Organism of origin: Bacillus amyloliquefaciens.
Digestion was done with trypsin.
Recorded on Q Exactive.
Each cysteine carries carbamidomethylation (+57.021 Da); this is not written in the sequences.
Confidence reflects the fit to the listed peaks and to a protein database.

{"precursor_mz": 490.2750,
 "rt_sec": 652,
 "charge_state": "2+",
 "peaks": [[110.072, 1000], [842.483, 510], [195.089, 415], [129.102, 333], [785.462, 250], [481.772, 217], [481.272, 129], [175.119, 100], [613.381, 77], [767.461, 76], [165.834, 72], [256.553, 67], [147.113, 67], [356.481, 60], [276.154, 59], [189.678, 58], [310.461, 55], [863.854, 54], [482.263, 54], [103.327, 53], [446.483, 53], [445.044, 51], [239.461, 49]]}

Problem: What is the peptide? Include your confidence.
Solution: HGTANKPVR [high, 98%]

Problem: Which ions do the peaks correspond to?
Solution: imm H at 110.07 | y8 at 842.48 | b2 at 195.09 | y7 at 785.46 | precursor-H2O++ at 481.27 | y1 at 175.12 | y5 at 613.38 | y7-H2O at 767.46